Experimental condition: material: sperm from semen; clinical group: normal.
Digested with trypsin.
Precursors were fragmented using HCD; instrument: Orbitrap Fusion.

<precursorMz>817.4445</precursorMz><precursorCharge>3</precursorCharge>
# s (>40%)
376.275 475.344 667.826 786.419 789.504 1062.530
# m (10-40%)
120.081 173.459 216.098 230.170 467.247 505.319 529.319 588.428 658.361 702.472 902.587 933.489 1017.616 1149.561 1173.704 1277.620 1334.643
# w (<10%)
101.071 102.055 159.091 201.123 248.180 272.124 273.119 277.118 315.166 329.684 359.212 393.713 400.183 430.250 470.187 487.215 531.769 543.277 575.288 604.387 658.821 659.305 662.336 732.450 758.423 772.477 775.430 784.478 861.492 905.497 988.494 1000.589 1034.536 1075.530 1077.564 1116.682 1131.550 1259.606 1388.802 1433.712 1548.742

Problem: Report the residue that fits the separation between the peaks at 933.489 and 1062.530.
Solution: Spacing 129.041 -> glutamate (E), residue mass 129.043.

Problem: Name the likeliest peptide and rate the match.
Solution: [TMT6plex]-EAVEQFESQGVDLSNIVK[TMT6plex]
Confidence in the match: 99%

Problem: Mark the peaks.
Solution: 475.344 y2, 786.419 b5, 376.275 y1, 1062.530 b7, 789.504 y5, 1017.616 y7, 933.489 b6, 658.361 b4, 702.472 y4, 529.319 b3, 120.081 imm. F, 588.428 y3, 1149.561 b8, 230.170 whole tag, 1173.704 y9, 902.587 y6, 1334.643 b10, 216.098 SQ internal, 1277.620 b9, 277.118 FE internal, 273.119 SQG internal, 430.250 b2, 1000.589 y7-NH3, 1548.742 b12, 1433.712 b11, 1131.550 b8-H2O, 758.423 a5, 315.166 LSN internal, 772.477 y5-NH3, 1116.682 y8, 201.123 LS internal, 272.124 GVD internal, 1259.606 b9-H2O, 1034.536 a7, 400.183 QGVD internal, 1388.802 y11, 359.212 b1, 102.055 imm. E, 905.497 a6, 101.071 imm. Q